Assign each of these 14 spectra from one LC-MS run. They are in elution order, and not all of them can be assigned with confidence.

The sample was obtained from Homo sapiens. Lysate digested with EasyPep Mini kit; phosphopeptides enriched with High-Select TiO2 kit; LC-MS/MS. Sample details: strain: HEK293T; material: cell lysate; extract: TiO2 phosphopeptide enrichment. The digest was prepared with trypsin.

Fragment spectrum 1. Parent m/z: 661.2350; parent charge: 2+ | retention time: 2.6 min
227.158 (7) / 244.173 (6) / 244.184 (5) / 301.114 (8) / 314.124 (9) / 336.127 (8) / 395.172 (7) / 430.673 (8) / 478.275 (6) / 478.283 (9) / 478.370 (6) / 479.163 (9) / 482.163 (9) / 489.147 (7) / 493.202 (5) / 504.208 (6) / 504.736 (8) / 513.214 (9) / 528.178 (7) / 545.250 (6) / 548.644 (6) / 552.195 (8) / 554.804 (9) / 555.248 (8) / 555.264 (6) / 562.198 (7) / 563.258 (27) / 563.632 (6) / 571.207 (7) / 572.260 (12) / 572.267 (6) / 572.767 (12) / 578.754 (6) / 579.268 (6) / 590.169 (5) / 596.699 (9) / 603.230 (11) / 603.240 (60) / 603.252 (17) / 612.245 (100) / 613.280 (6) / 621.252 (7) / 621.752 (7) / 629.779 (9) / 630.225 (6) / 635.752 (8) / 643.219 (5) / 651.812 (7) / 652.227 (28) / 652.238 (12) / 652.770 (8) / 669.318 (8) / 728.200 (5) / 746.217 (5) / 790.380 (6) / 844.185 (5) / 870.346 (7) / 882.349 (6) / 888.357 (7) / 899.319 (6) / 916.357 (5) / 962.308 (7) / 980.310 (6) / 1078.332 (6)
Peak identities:
478.28 y4
562.20 y9^2
336.13 b3 +(-17.03)-QSH
844.19 b7
888.36 y8-98
513.21 y9-98^2
746.22 b7-98
980.31 b9-98
612.25 prec-98^2
652.23 prec-18^2
489.15 SS(+79.97)PH internal
Best hit: (-17.03)-QSHS(+79.97)SSS(+79.97)PHPK
Probability correct: 0.40
Alternatives: (-17.03)-QSHS(+79.97)S(+79.97)SSPHPK (0.20); (-17.03)-QSHSS(+79.97)SS(+79.97)PHPK (0.15); (-17.03)-QSHSSS(+79.97)S(+79.97)PHPK (0.10)
The fragments leave the site open.

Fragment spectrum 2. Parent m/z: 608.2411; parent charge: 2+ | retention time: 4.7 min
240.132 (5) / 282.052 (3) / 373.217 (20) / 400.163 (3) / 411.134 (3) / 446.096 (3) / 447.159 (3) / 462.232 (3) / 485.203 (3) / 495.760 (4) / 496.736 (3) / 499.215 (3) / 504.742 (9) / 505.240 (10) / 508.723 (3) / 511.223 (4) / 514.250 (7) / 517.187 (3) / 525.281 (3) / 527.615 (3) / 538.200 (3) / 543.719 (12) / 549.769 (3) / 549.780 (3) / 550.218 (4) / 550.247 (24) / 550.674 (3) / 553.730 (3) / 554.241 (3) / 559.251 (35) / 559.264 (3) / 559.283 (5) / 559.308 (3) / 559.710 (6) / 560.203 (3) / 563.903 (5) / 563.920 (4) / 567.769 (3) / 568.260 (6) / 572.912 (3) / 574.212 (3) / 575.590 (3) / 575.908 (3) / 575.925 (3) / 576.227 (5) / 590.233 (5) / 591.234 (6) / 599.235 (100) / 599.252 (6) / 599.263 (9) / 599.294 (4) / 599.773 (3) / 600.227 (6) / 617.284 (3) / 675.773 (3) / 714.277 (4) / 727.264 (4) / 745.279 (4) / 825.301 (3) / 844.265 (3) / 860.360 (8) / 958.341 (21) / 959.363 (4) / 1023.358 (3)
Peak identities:
373.22 y3 +PTR
554.24 y4 +T(+79.97)
714.28 y5 +C(+57.02)
958.34 y7 +DE
543.72 y8^2 +K
825.30 y6-18
860.36 y7-98
240.13 b2-18
745.28 b6-98
1023.36 b8-18
559.25 prec-98^2
599.24 prec-18^2
Best hit: EKDEC(+57.02)T(+79.97)PTR
Probability correct: 0.99

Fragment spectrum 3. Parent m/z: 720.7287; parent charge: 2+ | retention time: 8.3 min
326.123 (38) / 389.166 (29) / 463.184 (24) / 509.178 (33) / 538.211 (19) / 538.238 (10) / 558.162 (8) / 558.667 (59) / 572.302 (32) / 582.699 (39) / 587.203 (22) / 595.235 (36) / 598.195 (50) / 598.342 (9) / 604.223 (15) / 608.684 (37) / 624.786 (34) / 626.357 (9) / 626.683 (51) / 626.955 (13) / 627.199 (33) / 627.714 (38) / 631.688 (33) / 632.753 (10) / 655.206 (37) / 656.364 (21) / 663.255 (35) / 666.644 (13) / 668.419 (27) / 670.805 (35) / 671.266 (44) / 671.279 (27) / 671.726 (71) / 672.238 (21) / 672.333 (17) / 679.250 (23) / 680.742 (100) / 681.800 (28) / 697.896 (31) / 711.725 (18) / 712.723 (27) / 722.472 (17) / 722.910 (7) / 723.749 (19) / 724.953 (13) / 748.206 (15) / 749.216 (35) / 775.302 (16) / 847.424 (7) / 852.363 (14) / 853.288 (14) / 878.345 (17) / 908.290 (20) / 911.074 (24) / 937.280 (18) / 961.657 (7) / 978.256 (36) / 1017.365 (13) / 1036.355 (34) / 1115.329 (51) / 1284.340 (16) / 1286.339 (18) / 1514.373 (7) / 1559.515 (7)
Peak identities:
748.21 y4
978.26 y6 +DD
1115.33 y7 +H
558.16 y7^2
626.68 y8^2 +H
655.21 y9^2 +G
326.12 b3 +MGH
463.18 b4 +H
671.73 prec-98^2
711.73 prec-18^2
Best hit: MGHHDDY(+79.97)Y(+79.97)SR
Probability correct: 0.98

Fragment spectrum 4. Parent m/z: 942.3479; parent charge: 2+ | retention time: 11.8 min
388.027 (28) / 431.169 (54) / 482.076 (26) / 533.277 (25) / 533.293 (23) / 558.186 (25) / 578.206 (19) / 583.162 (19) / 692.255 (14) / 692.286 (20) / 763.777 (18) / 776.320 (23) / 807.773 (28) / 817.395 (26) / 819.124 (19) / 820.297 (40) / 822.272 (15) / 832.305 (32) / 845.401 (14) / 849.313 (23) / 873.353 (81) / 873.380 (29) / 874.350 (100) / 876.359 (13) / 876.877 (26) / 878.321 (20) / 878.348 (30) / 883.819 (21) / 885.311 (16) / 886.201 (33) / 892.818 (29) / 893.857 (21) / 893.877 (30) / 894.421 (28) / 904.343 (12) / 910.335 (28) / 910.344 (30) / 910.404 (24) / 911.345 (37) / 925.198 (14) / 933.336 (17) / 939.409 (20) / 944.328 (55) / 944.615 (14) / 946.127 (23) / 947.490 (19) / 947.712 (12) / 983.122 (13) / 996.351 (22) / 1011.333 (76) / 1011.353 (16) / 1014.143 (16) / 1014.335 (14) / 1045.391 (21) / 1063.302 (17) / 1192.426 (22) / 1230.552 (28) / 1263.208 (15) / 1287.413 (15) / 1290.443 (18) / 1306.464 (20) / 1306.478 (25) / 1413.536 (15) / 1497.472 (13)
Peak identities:
533.28 y6
873.35 y8 +PY(+79.97)
1045.39 y10 +GD
1192.43 y11 +M(+15.99)
1306.48 y12 +N
431.17 b6
578.21 b7 +M(+15.99)
692.26 b8 +N
1011.33 b11 +M(+15.99)GD
822.27 b9-17
832.31 b10-64
1287.41 b13-64
910.34 prec-64^2
933.34 prec-18^2
Best hit: MGGGGAM(+15.99)NM(+15.99)GDPY(+79.97)GSGGQK
Probability correct: 0.85

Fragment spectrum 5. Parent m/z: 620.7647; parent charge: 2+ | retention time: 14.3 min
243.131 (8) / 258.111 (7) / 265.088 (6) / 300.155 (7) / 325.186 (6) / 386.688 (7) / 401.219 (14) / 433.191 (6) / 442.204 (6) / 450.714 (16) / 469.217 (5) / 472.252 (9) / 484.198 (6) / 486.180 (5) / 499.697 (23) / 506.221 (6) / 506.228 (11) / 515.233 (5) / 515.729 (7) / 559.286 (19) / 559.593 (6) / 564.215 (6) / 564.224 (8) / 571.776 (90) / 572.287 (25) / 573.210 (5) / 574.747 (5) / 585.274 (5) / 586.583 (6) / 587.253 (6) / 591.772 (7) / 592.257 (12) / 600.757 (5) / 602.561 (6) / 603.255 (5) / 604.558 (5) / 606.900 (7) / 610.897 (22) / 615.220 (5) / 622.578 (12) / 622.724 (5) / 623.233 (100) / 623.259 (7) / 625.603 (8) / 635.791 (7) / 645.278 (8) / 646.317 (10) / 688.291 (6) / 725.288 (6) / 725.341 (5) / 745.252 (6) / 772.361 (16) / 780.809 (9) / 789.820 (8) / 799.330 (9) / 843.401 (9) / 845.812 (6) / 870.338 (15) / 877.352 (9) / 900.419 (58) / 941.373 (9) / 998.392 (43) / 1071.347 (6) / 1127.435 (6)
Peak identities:
401.22 y3 +PER
472.25 y4 +A
559.29 y5 +S
646.32 y6 +S
870.34 y8 +GS(+79.97)
941.37 y9 +A
998.39 y10 +G
499.70 y10^2
1127.44 y11 +E
564.22 y11^2
243.13 b2 +LE
300.16 b3 +G
772.36 y8-98
386.69 y8-98^2
843.40 y9-98
900.42 y10-98
450.71 y10-98^2
515.23 y11-98^2
571.78 prec-98^2
Best hit: LEGAGS(+79.97)SSAPER
Probability correct: 0.90
Alternatives: LEGAGSS(+79.97)SAPER (0.05)
The fragments leave the site open.

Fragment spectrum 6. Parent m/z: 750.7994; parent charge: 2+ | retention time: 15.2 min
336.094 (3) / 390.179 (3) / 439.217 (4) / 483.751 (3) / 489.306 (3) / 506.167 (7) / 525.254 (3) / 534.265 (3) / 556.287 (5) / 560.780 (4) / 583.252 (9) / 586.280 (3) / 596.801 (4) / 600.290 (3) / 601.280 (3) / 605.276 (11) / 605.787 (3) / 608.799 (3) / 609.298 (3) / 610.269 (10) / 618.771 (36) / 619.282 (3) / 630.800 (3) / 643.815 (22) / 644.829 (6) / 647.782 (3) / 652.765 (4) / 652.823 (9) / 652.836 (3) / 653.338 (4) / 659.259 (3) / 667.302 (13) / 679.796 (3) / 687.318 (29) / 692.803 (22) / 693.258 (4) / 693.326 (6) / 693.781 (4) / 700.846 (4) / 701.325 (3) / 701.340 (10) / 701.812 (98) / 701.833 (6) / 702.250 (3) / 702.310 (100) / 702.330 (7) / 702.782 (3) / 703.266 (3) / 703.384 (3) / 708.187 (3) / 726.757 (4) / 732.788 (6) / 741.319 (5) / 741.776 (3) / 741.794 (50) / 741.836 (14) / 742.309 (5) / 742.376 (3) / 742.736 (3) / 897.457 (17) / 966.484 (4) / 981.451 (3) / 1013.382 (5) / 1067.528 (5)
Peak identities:
600.29 y5
687.32 y6 +S
897.46 y8 +PI
583.25 y10^2 +TS(+79.97)
618.77 y11^2 +A
667.30 y12^2 +P
336.09 b3 +S(+79.97)PA
966.48 y9-98
1067.53 y10-98
534.27 y10-98^2
610.27 y11-17^2
506.17 b5-98
701.81 prec-98^2
741.79 prec-18^2
702.31 prec-98^2 isotope
Best hit: S(+79.97)PATS(+79.97)PISSNSHR
Probability correct: 0.95

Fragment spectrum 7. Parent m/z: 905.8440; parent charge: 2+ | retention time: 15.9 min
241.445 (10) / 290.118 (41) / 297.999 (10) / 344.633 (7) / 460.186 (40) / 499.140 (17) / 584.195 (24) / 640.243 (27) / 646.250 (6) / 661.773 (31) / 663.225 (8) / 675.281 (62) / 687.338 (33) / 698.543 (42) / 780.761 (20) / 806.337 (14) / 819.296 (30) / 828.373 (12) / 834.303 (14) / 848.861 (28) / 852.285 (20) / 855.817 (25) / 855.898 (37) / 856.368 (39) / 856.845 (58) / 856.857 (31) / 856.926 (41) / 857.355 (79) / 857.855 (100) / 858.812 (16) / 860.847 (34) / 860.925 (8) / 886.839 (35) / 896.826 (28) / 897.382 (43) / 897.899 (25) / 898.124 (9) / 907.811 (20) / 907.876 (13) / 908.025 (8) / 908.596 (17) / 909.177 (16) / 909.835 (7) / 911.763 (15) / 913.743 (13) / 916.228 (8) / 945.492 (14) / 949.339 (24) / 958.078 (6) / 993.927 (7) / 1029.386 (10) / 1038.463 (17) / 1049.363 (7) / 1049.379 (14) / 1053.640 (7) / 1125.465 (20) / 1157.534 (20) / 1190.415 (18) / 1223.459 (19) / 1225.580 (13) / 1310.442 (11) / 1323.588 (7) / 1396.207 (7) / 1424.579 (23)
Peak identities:
1049.38 y8
1223.46 y10 +SS
460.19 b4
675.28 b6 +QS
1125.47 y10-98
806.34 y14-98^2
856.86 prec-98^2
896.83 prec-18^2
Best hit: TPTC(+57.02)QSSTDC(+57.02)S(+79.97)PYAR
Probability correct: 0.75
Alternatives: TPTC(+57.02)QSST(+79.97)DC(+57.02)SPYAR (0.10)
The fragments leave the site open.

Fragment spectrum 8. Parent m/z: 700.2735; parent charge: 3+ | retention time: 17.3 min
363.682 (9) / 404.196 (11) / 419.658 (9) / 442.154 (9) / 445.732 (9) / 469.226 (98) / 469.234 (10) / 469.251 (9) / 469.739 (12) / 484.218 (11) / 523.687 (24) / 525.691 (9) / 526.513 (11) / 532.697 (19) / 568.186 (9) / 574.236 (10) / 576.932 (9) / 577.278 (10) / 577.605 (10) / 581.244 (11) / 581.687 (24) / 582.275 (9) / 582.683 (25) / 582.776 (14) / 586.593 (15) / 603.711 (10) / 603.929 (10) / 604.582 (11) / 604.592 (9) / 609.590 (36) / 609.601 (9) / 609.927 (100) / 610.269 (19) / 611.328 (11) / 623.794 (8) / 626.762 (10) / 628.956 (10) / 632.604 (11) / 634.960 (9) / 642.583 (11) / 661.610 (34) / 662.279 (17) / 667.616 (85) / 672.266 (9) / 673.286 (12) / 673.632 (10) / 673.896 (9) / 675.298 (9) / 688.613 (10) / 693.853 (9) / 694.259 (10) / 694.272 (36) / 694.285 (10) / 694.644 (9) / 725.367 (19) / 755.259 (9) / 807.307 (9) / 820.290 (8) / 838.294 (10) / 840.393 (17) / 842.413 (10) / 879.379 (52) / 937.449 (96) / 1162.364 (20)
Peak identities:
611.33 y5
725.37 y6 +N
840.39 y7 +D
937.45 y8 +P
469.23 y8^2
582.28 y10^2 +PE
879.38 y14^2
755.26 b6
1162.36 b9 +T(+79.97)PE
581.69 b9^2
623.79 y11-98^2
838.29 b7-98
532.70 b9-98^2
667.62 prec-98^3
694.27 prec-18^3
442.15 PDND internal
Best hit: SSS(+79.97)PC(+57.02)RT(+79.97)PEPDNDAHLR
Probability correct: 0.55
Alternatives: S(+79.97)SSPC(+57.02)RT(+79.97)PEPDNDAHLR (0.20); SS(+79.97)SPC(+57.02)RT(+79.97)PEPDNDAHLR (0.15)
The fragments leave the site open.

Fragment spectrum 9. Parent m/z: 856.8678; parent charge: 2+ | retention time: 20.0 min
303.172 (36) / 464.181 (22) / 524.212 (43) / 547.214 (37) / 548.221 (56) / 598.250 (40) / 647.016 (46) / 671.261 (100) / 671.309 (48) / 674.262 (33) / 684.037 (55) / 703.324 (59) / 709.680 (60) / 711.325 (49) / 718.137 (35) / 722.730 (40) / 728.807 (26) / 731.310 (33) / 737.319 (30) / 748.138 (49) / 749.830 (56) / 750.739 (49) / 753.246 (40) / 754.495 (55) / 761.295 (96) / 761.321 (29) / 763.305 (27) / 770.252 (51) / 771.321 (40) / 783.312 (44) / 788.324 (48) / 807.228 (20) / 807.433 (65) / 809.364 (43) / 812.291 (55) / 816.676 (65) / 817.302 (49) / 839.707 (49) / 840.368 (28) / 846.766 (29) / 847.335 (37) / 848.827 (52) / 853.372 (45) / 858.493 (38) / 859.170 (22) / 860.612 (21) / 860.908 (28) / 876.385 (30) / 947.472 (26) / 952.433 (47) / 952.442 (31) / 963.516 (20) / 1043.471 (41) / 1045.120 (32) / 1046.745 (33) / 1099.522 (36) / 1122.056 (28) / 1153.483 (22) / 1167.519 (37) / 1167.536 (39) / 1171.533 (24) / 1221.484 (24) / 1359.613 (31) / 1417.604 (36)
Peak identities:
303.17 y2 +QR
674.26 y4 +QY(+79.97)
761.30 y5 +S
671.26 b8
952.43 b11 +PAL
1167.54 b13 +SQ
1153.48 y9-18
771.32 y14-17^2
524.21 b7-18
Best hit: GPSGGGEEPALSQY(+79.97)QR
Probability correct: 0.90

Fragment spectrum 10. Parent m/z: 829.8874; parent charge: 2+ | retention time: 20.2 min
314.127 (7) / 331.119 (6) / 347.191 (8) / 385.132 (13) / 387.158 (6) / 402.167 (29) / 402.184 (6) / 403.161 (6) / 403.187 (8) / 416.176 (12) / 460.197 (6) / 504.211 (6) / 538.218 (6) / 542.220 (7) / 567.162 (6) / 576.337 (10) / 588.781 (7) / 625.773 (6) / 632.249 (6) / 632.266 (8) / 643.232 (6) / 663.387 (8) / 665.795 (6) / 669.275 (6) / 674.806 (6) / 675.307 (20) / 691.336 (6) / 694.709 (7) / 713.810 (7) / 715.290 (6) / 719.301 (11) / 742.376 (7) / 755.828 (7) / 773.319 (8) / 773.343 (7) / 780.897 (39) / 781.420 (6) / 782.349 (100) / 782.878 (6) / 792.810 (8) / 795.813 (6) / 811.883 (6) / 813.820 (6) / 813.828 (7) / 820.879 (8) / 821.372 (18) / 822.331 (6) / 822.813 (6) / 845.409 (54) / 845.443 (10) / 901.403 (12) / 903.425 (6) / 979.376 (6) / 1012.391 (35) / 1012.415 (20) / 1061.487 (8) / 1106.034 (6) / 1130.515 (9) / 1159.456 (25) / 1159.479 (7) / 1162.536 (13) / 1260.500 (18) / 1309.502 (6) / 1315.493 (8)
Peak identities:
576.34 y5
901.40 y8 +S(+79.97)AS
1130.52 y10 +TQ
773.34 y14^2
1012.42 y9-17
713.81 y13-18^2
979.38 b9-17
780.90 prec-98^2
820.88 prec-18^2
821.37 prec-17^2
Best hit: LTANETQS(+79.97)ASSTLQK
Probability correct: 0.50
Alternatives: LTANETQSAS(+79.97)STLQK (0.35)
The fragments leave the site open.

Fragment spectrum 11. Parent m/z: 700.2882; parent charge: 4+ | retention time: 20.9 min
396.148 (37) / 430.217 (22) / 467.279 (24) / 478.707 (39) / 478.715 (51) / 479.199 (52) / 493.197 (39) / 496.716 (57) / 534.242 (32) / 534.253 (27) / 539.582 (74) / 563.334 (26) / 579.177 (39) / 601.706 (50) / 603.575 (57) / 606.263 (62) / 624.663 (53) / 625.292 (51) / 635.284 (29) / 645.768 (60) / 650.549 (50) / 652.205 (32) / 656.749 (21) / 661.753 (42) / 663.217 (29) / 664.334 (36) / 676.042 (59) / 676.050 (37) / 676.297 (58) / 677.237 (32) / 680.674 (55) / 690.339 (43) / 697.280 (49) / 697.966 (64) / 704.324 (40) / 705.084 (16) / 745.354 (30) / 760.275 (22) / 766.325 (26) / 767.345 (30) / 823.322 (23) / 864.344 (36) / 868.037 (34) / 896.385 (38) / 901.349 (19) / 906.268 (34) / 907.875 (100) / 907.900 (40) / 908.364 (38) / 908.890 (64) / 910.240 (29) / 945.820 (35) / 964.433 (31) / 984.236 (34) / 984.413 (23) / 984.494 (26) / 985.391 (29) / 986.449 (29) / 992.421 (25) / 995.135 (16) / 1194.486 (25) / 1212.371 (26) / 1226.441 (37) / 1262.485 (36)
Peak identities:
534.24 y4
635.28 y5 +T
766.33 y6 +M
992.42 y8 +PE
496.72 y8^2
1194.49 y10 +SD
907.88 y15^2
984.41 b8
Best hit: VTRS(+79.97)PS(+79.97)PVPQEEHSDPEMTEEEK
Probability correct: 0.80
Alternatives: VT(+79.97)RSPS(+79.97)PVPQEEHSDPEMTEEEK (0.05)
The fragments leave the site open.

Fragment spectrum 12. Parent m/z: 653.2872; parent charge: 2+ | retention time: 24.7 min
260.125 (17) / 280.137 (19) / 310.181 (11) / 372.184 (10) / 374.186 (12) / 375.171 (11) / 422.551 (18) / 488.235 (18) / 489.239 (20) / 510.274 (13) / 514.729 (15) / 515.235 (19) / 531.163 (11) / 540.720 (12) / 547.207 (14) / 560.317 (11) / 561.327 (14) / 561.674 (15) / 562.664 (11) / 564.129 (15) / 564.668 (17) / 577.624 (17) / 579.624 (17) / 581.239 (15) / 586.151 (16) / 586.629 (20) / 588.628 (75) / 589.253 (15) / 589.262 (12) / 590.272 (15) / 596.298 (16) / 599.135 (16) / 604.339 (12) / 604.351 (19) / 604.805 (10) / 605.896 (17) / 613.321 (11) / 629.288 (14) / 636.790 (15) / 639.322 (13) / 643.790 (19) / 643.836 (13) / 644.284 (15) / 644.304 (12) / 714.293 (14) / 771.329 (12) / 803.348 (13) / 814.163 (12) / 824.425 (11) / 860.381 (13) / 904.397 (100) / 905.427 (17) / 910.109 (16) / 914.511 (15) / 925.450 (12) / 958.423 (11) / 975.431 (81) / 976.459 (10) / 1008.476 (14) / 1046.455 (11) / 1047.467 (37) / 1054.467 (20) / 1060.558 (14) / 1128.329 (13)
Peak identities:
560.32 y5
803.35 y6 +Y(+79.97)
904.40 y7 +T
975.43 y8 +A
589.25 y10^2 +MA
514.73 y9-18^2
644.28 prec-18^2
375.17 MAAT internal
515.24 y9-18^2 isotope
Best hit: GAMAATY(+79.97)SALNR
Probability correct: 0.99

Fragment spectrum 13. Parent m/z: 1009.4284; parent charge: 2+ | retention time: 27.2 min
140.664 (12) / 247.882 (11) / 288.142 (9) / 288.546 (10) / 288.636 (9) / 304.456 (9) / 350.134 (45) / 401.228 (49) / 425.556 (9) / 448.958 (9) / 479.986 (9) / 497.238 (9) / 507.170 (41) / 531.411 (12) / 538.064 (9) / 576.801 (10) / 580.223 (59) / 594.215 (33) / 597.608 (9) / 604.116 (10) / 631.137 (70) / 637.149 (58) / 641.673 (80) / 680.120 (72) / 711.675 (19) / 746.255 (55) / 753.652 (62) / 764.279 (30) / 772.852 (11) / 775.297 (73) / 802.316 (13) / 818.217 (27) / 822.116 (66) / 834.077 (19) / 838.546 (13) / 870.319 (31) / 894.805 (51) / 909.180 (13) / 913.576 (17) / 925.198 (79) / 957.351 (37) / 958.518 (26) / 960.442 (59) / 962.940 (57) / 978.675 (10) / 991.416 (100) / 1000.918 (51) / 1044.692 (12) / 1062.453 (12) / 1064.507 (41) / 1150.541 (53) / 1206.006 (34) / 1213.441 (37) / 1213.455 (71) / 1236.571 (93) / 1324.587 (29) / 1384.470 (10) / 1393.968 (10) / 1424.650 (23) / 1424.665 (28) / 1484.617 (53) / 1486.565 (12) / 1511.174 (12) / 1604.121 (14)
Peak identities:
1236.57 y11
1424.65 y13 +TS
507.17 b4
594.22 b5 +S
764.28 b7-18
1213.46 b12-98
960.44 prec-98^2
1000.92 prec-17^2
Best hit: EDFDSTSSSSS(+79.97)TPPLQPR
Probability correct: 0.20
Alternatives: EDFDSTSSSS(+79.97)STPPLQPR (0.15); EDFDSTSSSSST(+79.97)PPLQPR (0.15); EDFDSTSSS(+79.97)SSTPPLQPR (0.05)
The fragments leave the site open.

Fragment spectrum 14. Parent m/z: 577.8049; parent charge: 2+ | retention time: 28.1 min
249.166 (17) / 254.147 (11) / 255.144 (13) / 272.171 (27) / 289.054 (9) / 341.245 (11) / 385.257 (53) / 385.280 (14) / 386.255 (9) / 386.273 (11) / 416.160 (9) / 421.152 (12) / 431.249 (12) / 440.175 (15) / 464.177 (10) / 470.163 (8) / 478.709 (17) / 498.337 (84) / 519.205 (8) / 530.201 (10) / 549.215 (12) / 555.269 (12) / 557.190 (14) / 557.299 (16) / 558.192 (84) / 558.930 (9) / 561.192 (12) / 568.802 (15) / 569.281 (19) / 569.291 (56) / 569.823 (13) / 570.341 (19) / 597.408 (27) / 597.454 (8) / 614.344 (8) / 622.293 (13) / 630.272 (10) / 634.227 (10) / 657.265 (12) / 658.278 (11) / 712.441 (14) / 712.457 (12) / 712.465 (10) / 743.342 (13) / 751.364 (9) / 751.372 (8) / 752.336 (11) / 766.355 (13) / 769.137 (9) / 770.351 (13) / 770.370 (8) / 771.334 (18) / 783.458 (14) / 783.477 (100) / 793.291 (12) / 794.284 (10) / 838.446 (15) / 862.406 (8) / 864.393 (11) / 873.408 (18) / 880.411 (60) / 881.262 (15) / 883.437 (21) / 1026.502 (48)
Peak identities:
272.17 y2 +PR
385.26 y3 +I
498.34 y4 +I
597.41 y5 +V
712.44 y6 +D
783.48 y7 +A
1026.50 y8 +Y(+79.97)
558.19 b4
657.27 b5 +V
770.35 b6 +I
883.44 b7 +I
255.14 y2-17
752.34 b6-18
530.20 a4
568.80 prec-18^2
569.29 prec-17^2
Best hit: KY(+79.97)ADVIIPR
Probability correct: 0.99